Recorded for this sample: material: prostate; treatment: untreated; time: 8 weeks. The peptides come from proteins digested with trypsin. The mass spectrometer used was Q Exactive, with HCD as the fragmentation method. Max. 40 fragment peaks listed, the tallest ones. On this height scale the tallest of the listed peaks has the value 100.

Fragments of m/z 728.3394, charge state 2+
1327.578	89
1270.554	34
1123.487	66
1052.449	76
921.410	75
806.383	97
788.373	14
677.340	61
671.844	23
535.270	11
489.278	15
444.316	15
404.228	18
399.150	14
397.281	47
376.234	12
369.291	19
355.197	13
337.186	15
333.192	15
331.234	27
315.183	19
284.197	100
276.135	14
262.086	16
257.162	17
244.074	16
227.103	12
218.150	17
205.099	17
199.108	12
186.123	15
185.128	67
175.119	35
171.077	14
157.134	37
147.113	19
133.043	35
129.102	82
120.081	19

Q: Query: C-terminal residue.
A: That is arginine (R).

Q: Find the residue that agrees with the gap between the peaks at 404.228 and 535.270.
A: That is a gap of 131.042, so it matches methionine (M) (residue mass 131.040).

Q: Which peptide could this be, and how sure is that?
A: KGFAMDEGMSQVR
Chance of being right: 0.99

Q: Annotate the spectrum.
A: y7 806.383; y12 1327.578; y9 1052.449; y8 921.410; y10 1123.487; y6 677.340; y1 175.119; y11 1270.554; immonium F 120.081; b3-H2O 315.183; b4 404.228; y2-NH3 257.162; internal GF 205.099; b2 186.123; b3 333.192; y4 489.278; y7-H2O 788.373; internal GFA 276.135; a4 376.234; b5 535.270

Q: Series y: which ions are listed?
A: y1, y4, y6, y7, y8, y9, y10, y11 and y12.